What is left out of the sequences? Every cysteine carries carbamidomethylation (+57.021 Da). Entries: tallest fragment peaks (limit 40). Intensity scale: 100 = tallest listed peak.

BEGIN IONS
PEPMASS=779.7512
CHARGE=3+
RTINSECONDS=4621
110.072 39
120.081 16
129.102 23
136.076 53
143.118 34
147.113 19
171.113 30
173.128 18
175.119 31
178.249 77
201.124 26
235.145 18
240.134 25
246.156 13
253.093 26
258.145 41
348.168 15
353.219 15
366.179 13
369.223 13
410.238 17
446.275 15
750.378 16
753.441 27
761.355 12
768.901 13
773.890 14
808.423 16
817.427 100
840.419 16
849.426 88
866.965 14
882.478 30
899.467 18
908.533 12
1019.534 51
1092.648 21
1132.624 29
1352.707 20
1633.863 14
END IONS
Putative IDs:
#1 GLSIGLVPTM[+15.9949]GYLHEGHLSLAR [high, 99%]
Modifications: oxidation on M10; Formula: C104H169N29O30S; Monoisotopic mass: 2336.2311 Da; Backbone bonds with an ion: 12 of 21; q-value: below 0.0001; Observed mass: 2336.232 Da
Peak labels: immonium H 110.072; immonium Y 136.076; a2 143.118; b2 171.113; LS-CO internal 173.128; y1 175.119; LS internal 201.124; b3-H2O 240.134; y2 246.156; b3 258.145; b4-H2O 353.219; b5-H2O 410.238; y4 446.275; y13++ 750.378; y7 753.441; y15-CH4SO++ 817.427; y15-H2O++ 840.419; y15++ 849.426; y8 882.478; y9 1019.534; y10 1132.624; y12 1352.707

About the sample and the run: The material is from Moorella thermoacetica ATCC 39073. Sample details: strain: ATCC 39073. Proteolysis was carried out with trypsin. MS/MS on Orbitrap Fusion Lumos, fragmentation by HCD.